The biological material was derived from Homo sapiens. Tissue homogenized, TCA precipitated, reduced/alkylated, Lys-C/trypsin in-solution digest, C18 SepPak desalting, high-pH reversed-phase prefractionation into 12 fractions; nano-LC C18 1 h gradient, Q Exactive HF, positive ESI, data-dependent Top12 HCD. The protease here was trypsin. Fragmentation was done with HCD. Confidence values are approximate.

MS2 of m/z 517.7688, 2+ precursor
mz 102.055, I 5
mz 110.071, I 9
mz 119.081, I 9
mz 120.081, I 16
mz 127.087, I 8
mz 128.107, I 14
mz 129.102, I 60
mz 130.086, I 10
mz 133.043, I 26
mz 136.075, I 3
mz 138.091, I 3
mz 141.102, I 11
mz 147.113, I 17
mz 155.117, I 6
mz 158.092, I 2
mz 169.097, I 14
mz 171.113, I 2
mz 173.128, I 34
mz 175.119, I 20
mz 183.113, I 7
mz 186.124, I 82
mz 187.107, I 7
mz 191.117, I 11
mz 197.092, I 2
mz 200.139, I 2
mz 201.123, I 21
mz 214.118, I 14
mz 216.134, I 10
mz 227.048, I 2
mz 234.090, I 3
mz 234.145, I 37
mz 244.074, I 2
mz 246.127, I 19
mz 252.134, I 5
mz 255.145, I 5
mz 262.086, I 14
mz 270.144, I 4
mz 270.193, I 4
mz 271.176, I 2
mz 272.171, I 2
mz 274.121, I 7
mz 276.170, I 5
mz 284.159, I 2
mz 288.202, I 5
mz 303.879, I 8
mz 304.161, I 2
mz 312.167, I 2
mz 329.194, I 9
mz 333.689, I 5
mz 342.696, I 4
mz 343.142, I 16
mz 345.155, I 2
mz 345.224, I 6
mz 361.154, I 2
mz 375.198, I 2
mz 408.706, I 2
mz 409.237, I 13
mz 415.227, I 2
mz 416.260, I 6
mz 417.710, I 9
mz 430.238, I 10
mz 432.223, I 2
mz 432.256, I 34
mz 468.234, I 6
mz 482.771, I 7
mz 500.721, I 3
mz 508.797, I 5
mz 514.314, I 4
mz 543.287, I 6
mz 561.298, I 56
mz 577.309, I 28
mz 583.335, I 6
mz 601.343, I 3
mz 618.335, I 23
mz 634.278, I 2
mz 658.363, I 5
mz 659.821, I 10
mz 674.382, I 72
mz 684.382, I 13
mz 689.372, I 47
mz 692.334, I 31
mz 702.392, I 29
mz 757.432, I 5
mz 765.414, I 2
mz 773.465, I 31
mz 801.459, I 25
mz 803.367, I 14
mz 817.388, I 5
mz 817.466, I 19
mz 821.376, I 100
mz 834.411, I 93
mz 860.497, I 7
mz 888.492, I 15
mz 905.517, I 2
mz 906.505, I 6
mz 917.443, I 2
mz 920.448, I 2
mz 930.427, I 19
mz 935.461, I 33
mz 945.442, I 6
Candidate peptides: {"VTC(cam)LESGLR": "confident, 99%"}
Elemental formula: C42H75N13O15S
Theoretical neutral mass: 1033.5226 Da
Precursor mass error: +0.4 ppm
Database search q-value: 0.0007
Source protein: Mitochondrial-processing peptidase subunit beta (PMPCB, O75439)
Protein positions: 60-68
Organism: Homo sapiens
Order taken from the database: none
Explained peaks: 834.411 y7; 674.382 y6; 561.298 y5; 432.256 y4; 173.128 a2; 935.461 y8; 133.043 imm C(cam); 201.123 b2; 175.119 y1; 343.142 b3-H2O; 417.710 y7(2+); 183.113 b2-H2O; 345.224 y3; 468.234 y8(2+); 543.287 y5-H2O; 817.388 y7-NH3; 288.202 y2; 102.055 imm E; 917.443 y8-H2O; 408.706 y7-H2O(2+); 415.227 y4-NH3; 271.176 y2-NH3; 361.154 b3; 158.092 y1-NH3
Likely also present: RLPFSTVSK [z=2] - 147.113 y1; 234.145 y2; 270.193 b2; 514.314 b4; 601.343 b5; 702.392 b6; 765.414 y7; 801.459 b7; 888.492 b8